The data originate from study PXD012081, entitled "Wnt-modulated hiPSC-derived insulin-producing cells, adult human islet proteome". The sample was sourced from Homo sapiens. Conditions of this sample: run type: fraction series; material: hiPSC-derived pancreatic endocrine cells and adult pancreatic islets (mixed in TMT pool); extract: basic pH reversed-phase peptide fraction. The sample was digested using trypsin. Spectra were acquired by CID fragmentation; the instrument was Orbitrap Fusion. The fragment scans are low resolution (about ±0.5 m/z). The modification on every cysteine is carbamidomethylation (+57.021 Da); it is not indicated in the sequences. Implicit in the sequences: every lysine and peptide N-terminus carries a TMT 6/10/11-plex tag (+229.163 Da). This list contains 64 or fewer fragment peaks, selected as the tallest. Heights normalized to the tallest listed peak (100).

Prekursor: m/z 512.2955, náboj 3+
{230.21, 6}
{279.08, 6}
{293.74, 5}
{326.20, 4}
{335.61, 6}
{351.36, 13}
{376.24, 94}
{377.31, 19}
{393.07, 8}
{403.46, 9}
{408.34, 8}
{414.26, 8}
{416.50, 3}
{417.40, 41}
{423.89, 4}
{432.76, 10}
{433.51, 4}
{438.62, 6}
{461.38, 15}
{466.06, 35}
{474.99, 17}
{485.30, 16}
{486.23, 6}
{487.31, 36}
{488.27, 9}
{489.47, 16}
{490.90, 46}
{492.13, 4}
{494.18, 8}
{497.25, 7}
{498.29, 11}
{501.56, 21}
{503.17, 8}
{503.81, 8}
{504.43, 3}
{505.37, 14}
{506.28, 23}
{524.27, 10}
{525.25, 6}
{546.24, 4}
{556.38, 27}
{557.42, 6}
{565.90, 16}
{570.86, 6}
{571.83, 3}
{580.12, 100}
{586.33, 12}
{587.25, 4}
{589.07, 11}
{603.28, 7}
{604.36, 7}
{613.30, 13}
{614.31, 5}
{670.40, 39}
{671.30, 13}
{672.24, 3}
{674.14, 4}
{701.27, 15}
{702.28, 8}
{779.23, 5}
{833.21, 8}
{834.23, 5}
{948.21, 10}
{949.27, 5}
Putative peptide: AQQLYYYK
Reliability: 50%
Observed mass: 1533.865 Da
Assigned peaks:
ion	m/z
y(1) +K	376.24
y(4)(2+) +YYY	433.51
b(4)	670.40
b(5)(2+) +Y	417.40
b(7)(2+) +YY	580.12
b(5)-H2O(2+)	408.34
prec-H2O(3+)	506.28
y(1) M+1	377.31
b(4) M+1	671.30